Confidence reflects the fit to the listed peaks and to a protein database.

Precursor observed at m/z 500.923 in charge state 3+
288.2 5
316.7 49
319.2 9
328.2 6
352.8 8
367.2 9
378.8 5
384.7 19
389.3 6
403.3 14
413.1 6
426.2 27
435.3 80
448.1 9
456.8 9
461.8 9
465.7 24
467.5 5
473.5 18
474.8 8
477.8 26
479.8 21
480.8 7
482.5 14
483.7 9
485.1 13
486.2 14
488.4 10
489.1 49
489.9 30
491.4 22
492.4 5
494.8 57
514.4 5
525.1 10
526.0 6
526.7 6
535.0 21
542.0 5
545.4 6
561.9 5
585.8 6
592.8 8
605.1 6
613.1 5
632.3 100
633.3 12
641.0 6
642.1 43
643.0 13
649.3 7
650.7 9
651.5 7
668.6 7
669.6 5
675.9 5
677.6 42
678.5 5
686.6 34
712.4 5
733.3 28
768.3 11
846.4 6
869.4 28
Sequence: M[Oxidation]KLHELTPSEGSR
Estimated probability: 0.99
Calculated mass: 1499.7402 Da
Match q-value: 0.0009
Protein: Large ribosomal subunit protein uL15 (rplO, Q88XW7)
Position in protein: 1-13
Organism: Lactiplantibacillus plantarum
Stretches of unproven order: K2-L3, G11-R13
Fragment matches: 319.2 y3 | 448.1 y4 | 535.0 y5 | 632.3 y6 | 316.7 y6(2+) | 733.3 y7 | 367.2 y7(2+) | 846.4 y8 | 488.4 y9(2+) | 677.6 y12(2+) | 389.3 b3 | 768.3 b6 | 384.7 b6(2+) | 869.4 b7 | 435.3 b7(2+) | 426.2 b7-H2O(2+) | 633.3 y6 M+1

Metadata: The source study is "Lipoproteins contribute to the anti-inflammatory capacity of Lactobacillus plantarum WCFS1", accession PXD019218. Sample origin: Lactiplantibacillus plantarum WCFS1. Culture supernatant proteins TCA-precipitated, SDS-PAGE, five gel slices per sample, in-gel trypsin digestion, C18 cleanup, nanoLC (EASY-nLC) on LTQ Orbitrap XL, label-free quantitation. Experimental condition: strain: WCFS1; material: culture supernatant proteins; medium: chemically defined medium; extract: TCA precipitation, SDS-PAGE gel slices; genotype: lgt deletion mutant; fraction: gel slice 5. Digestion was done with trypsin. The method of fragmentation was CID. Fragment tolerance: 0.5 m/z.